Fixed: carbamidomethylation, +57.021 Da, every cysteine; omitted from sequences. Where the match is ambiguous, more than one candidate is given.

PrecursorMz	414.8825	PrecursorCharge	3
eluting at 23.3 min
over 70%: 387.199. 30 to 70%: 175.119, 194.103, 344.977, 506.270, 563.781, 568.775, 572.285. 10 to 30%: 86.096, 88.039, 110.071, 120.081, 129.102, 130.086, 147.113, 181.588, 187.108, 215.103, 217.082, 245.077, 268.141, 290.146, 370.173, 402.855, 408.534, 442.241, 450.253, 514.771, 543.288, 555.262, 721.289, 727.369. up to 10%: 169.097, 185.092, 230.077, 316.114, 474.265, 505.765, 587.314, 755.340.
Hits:
1. VDEALQHTTTK (confidence 99%)
Precursor error: +0.4 ppm
Matched intensity: 30%
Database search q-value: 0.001
From protein: Laminin subunit alpha-2 (LAMA2, P24043)
Location: 1198-1208
Termini: one end was not made by the enzyme
Ion assignments: L/I immonium = 86.096, D immonium = 88.039, H immonium = 110.071, y1-H2O = 129.102, y1-NH3 = 130.086, y1 = 147.113, a2 = 187.108, b2 = 215.103, DEA internal = 316.114, y4 = 450.253, y9-H2O(2+) = 505.765, y9(2+) = 514.771, y10(2+) = 572.285, y5 = 587.314

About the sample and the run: The specimen is from Homo sapiens. Recorded for this sample: material: sural nerve tissue, fresh frozen; extract: RIPA buffer then 8 M urea, Bullet Blender; dose: 4700 µg tissue. The digesting enzyme was trypsin. Instrument used: Orbitrap Eclipse. Fragmentation used: HCD.